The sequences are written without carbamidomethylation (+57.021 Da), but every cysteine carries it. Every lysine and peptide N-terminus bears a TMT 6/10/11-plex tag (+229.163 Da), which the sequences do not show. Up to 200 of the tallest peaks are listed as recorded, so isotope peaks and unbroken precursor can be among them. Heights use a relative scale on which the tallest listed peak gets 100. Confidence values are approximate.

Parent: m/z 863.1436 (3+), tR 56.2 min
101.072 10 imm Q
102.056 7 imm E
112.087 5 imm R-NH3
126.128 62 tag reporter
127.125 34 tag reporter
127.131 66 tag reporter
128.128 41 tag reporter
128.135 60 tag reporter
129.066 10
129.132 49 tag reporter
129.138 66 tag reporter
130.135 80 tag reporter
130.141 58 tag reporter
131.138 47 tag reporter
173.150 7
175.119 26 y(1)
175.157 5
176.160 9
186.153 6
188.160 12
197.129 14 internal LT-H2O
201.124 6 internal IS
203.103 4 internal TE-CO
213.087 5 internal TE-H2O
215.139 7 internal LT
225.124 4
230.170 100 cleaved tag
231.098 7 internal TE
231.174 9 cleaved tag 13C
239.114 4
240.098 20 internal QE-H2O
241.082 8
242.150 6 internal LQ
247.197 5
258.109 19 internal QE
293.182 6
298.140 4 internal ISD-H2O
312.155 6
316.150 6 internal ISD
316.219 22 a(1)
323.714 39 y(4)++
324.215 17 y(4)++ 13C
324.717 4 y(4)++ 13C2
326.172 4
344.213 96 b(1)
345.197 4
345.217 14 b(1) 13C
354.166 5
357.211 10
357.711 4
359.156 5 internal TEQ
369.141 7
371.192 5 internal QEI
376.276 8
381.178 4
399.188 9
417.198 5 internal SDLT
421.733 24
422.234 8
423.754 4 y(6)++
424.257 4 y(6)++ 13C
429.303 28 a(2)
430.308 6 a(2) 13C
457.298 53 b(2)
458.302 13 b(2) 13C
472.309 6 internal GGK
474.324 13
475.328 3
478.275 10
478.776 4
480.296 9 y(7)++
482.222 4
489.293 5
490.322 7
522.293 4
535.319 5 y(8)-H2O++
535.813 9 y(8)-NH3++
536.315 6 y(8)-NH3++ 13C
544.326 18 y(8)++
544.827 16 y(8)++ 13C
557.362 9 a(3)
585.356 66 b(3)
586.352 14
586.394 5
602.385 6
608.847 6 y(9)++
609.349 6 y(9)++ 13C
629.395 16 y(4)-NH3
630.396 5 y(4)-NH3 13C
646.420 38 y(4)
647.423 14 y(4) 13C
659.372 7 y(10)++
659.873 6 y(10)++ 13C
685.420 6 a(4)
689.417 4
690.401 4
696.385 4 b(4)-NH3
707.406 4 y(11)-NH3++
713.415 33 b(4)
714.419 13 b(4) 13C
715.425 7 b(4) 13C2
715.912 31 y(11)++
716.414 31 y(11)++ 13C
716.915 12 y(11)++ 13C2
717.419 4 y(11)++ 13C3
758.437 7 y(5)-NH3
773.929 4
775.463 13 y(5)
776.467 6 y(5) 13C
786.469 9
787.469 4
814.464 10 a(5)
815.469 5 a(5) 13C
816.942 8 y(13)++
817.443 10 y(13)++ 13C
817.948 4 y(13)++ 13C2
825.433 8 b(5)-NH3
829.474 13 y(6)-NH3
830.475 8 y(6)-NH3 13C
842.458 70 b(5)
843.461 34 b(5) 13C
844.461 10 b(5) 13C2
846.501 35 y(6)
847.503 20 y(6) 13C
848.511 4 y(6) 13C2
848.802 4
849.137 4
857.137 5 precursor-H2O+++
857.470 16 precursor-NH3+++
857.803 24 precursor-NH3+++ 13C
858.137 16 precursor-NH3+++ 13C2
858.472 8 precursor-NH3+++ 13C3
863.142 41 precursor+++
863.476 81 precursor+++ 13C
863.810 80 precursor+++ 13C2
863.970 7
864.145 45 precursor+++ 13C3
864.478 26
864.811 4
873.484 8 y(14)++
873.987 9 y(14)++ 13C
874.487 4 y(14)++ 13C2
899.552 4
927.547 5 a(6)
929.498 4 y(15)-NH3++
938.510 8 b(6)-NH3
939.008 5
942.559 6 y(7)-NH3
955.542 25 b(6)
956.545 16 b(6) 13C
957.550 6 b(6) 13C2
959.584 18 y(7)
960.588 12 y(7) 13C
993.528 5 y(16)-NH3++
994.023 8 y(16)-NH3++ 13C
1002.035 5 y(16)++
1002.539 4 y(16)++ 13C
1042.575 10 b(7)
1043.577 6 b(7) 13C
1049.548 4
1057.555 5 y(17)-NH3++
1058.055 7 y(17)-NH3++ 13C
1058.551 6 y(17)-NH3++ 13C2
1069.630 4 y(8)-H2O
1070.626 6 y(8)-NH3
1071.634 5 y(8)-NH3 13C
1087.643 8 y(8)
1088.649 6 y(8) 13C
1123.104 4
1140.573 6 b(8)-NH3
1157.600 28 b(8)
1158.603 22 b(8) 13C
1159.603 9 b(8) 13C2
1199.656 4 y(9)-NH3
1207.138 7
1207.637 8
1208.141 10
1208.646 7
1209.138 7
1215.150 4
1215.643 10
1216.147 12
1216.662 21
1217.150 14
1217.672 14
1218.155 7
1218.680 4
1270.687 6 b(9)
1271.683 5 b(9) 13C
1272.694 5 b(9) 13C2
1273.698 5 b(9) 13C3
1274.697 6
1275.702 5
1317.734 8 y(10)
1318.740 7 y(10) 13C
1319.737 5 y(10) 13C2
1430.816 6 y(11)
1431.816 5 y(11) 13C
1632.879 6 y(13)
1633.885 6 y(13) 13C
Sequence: NLQQEISDLTEQIAEGGKR (high)
Mods: only the fixed ones
Bonds covered: 16 of 18
Observed mass: 2586.409 Da
Residues the ladder does not order: G16-K18

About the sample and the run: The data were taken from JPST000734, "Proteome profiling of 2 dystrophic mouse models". The specimen is from Mus musculus. Conditions of this sample: strain: C57BL/6 background; material: tibialis anterior muscle; health: mixed: healthy and Duchenne muscular dystrophy models; time: 80 weeks of age; multiplexed genotypes: wild type, mdx, mdx52 (3 mice each); fraction: IEF fraction 39. The digest was prepared with trypsin. Instrument and fragmentation method: Q Exactive, HCD.